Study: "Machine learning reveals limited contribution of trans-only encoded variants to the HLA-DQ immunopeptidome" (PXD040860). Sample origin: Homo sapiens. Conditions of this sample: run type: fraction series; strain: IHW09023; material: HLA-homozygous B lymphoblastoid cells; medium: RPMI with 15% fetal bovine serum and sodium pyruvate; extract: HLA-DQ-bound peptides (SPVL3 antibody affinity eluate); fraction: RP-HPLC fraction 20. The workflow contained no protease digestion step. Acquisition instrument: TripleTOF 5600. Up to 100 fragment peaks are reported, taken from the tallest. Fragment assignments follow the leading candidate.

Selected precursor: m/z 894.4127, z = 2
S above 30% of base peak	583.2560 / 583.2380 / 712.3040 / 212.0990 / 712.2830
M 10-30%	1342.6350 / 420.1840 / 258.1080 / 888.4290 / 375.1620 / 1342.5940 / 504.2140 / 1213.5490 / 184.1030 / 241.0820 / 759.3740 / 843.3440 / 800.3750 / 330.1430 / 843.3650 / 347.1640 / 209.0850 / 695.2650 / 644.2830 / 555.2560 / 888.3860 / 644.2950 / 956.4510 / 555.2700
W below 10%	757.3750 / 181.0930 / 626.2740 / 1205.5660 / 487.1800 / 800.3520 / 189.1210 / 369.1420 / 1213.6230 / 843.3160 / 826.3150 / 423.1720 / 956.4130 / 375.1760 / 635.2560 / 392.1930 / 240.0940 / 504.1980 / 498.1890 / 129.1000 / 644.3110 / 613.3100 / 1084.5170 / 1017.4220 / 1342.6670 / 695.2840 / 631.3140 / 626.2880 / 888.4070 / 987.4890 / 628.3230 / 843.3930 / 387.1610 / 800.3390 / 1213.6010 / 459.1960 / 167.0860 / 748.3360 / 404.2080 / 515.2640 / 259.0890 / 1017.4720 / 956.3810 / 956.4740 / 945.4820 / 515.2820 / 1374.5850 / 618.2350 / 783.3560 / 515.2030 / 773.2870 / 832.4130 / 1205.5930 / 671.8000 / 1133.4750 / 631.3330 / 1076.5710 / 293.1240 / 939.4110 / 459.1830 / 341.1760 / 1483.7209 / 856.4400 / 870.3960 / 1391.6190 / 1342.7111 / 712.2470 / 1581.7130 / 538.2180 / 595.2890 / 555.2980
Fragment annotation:
ion	m/z
b5	583.26
b6	712.30
b4	420.18
internal-PNY	375.16
b11	1342.59
b10	1213.55
b7	843.34
b6-NH3	695.27
a5	555.26
y10	1205.57
b13 2+	800.35
y2	189.12
b7-NH3	826.32
b8	956.41
a4	392.19
b9	1084.52
internal-PNYEML	748.34
y8	945.48
y7	832.41
b11 2+	671.80
b13-H2O	1581.71
Top hit: (pyro)-QPPNYEMLKEEQEVA
How sure: almost certain
Mods: cyclisation to pyroglutamate on the N-terminus
Theoretical neutral mass: 1786.8084 Da
Precursor neutral mass: 1786.811 Da